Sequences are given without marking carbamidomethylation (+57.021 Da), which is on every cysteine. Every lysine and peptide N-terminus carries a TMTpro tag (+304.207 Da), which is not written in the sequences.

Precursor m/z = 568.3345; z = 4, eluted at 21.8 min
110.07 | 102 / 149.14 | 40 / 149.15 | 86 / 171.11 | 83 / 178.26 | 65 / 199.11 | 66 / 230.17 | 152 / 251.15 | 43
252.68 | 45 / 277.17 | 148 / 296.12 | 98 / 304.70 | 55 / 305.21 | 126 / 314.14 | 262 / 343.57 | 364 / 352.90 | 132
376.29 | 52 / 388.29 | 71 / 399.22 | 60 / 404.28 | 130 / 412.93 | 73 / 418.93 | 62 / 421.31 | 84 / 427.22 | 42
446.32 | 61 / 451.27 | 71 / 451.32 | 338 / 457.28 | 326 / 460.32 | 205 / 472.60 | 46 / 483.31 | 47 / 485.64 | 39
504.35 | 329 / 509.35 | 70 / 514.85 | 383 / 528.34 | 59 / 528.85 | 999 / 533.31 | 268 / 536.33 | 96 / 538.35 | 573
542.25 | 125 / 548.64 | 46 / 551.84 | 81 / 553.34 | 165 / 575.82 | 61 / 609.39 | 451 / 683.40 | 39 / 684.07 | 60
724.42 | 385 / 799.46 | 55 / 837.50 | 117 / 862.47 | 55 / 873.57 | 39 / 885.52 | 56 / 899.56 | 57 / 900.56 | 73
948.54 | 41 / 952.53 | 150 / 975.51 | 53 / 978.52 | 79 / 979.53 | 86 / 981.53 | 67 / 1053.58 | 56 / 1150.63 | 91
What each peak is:
451.32	y(1)+ +K
538.35	y(2)+ +S
609.39	y(3)+ +A
724.42	y(4)+ +D
837.50	y(5)+ +L
952.53	y(6)+ +D
1053.58	y(7)+ +T
1150.63	y(8)+ +P
575.82	y(8)++
404.28	b(1)+ +V
533.31	b(2)-H2O+
483.31	b(3)-H2O++
551.84	b(4)-H2O++
376.29	a(1)+
296.12	int. PTD-H2O
314.14	int. PTD
427.22	int. PTDL
542.25	int. PTDLD
110.07	imm(H)
305.21	intact tag
Assignment: VM[Oxidation]KHPTDLDASK
ID confidence: 0.90
Other possibilities: n/a
Modifications: oxidation on M2; Molecular formula: C81[13C]21H171N19[15N]6O29S; Calculated monoisotopic mass: 2269.2922 Da; Intensity explained: 40%; Bonds covered: 9 of 11; Source protein: Creatine kinase S-type, mitochondrial (Ckmt2, Q6P8J7); Organism: Mus musculus; Residues the ladder does not order: M2-H4

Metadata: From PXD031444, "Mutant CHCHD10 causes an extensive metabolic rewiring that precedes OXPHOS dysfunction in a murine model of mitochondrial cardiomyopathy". Organism of origin: Mus musculus. The sample: material: heart. The protease used was trypsin. Instrument: Orbitrap Fusion Lumos (fragmentation by HCD).